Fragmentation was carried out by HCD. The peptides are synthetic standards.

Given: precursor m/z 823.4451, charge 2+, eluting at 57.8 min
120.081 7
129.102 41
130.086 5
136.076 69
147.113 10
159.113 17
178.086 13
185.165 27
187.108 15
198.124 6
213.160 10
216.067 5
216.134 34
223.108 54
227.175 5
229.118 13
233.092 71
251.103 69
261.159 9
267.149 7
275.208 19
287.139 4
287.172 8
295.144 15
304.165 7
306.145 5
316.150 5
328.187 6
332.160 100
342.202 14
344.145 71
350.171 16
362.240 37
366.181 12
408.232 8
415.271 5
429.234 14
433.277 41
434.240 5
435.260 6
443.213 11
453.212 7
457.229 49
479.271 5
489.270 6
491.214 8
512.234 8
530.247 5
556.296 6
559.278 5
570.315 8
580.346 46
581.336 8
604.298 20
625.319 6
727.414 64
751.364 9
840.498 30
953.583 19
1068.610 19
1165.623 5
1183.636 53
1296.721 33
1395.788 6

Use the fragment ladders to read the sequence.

For the precursor at m/z 823.4451 in charge state 2+, the neutral mass is 1644.876 Da.

Take water plus a proton (19.018) as the start and read the y series from the C-terminus:
y1 147.113: +128.095 = K
y2 275.208: +128.095 = K
y3 362.240: +87.032 = S
y4 433.277: +71.037 = A
y5 580.346: +147.069 = F
y6 727.414: +147.068 = F
y7 840.498: +113.084 = L/I
y8 953.583: +113.085 = L/I
y9 1068.610: +115.027 = D
y10 1183.636: +115.026 = D
y11 1296.721: +113.085 = L/I
y12 1395.788: +99.067 = V
Subtracting the last y ion from MH+: 250.09 = tentatively S + Y, order unknown

b series read N-terminus first; origin at a proton (1.007):
b2 251.103: +250.096 = tentatively S + Y, order unknown
b3 350.171: +99.068 = V

Result: [gap 250.096]VLDDLLFFASKK, incomplete where a mass is shown. Each L may be isoleucine.

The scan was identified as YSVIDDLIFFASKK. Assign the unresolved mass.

YS weighs 250.095, for the gap of 250.096.
Peptide mass: 1644.876 Da (calculated).

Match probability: 99%
Peak assignments: 120.081 = imm(F), 129.102 = y(1)-H2O, 130.086 = y(1)-NH3, 136.076 = imm(Y), 147.113 = y(1), 159.113 = internal-SV-CO, 185.165 = internal-VI-CO, 187.108 = internal-SV, 198.124 = internal-SK-H2O, 213.160 = internal-VI, 216.134 = internal-SK, 223.108 = a(2), 227.175 = internal-LI, 229.118 = internal-ID, 233.092 = b(2)-H2O, 251.103 = b(2), 261.159 = internal-IF, 267.149 = internal-FF-CO, 275.208 = y(2), 287.172 = internal-ASK, 295.144 = internal-FF, 306.145 = internal-FAS, 328.187 = internal-VID, 332.160 = b(3)-H2O, 342.202 = internal-DLI, 344.145 = internal-IDD, 350.171 = b(3), 362.240 = y(3), 366.181 = internal-FFA, 408.232 = internal-IFF, 415.271 = y(4)-H2O, 433.277 = y(4), 434.240 = internal-FASK, 443.213 = internal-VIDD, 453.212 = internal-FFAS, 457.229 = internal-IDDL, 489.270 = internal-DLIF, 580.346 = y(5), 727.414 = y(6), 840.498 = y(7), 953.583 = y(8), 1068.610 = y(9), 1165.623 = y(10)-H2O, 1183.636 = y(10), 1296.721 = y(11), 1395.788 = y(12)